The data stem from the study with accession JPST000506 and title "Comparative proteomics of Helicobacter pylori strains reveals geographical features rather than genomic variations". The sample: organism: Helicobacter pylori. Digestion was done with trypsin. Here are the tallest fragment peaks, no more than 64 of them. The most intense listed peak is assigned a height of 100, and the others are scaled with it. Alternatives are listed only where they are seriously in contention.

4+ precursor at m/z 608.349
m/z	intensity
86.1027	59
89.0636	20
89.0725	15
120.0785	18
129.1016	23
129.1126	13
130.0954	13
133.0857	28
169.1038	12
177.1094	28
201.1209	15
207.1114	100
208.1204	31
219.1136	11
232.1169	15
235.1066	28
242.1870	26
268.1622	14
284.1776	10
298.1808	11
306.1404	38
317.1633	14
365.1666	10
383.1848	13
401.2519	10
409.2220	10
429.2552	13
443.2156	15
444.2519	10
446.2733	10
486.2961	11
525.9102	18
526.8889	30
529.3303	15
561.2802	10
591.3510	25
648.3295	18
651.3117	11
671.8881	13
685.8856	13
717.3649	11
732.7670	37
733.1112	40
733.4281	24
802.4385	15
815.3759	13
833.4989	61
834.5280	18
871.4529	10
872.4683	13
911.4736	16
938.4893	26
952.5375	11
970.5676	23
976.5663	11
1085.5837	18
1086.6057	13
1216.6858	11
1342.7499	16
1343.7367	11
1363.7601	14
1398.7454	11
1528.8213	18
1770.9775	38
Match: SFAILKPAFIC[+57.0215]VLHPLSYLIK (0.90)
Mods: carbamidomethylation on C11
Calculated monoisotopic mass: 2429.3909 Da
Share of listed intensity explained: 33%
Backbone bonds with an ion: 6 of 20
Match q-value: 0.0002
Observed mass: 2429.367 Da
Residues the ladder does not order: S1-F2, I4-K6, P7-I10, C11-L13, P15-K21
Fragment matches: 120.0785 [Imm-F]; 129.1016 [y1-H2O]; 207.1114 [a2]; 235.1066 [b2]; 242.1870 [y2-H2O]; 306.1404 [b3]; 671.8881 [y11++]; 732.7670 [y19+++]; 833.4989 [y7]; 970.5676 [y8]; 1342.7499 [y11]; 1770.9775 [y15]